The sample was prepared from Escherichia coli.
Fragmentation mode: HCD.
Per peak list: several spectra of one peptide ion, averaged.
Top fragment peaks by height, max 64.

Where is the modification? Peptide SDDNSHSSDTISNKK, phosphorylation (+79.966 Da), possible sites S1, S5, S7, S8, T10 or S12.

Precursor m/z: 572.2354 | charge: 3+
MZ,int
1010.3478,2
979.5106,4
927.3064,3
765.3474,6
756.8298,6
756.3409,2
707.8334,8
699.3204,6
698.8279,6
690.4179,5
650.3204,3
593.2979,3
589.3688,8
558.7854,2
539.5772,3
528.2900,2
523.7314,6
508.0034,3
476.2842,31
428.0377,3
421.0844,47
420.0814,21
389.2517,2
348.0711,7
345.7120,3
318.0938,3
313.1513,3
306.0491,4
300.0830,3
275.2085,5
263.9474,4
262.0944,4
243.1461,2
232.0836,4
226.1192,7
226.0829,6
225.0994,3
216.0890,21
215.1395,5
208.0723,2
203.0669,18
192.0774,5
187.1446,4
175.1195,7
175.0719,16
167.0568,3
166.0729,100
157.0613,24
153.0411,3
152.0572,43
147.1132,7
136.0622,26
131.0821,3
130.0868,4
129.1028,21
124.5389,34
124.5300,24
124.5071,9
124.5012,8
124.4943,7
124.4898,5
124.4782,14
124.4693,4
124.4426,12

Putting the modification on S5 matches y10++ at 558.7854 and y9 at 979.5106; putting it on S7 does not. y10++ at 558.7854 and y9 at 979.5106 can be explained by S5 but not by S8. It is S5, and not S1, that fits b2 at 203.0669, b3 at 318.0938 and y13++ at 756.8298. The modification is on S5: SDDNS(ph)HSSDTISNKK.

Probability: 85%
Not ruled out: SDDNSHS(ph)SDTISNKK, probability 10%; SDDNSHSS(ph)DTISNKK, probability 5%
Peak identities (best match): 129.10: y1-H2O; 130.09: y1-NH3; 147.11: y1; 175.07: a2; 203.07: b2; 275.21: y2; 300.08: b3-H2O; 318.09: b3; 345.71: y6++; 389.25: y3; 476.28: y4; 539.58: parent-H3PO4+++; 558.79: y10++; 589.37: y5; 593.30: y11-H3PO4++; 650.32: y12-H3PO4++; 690.42: y6; 707.83: y13-H3PO4++; 756.83: y13++; 765.35: y14-H3PO4++; 927.31: b9-H3PO4; 979.51: y9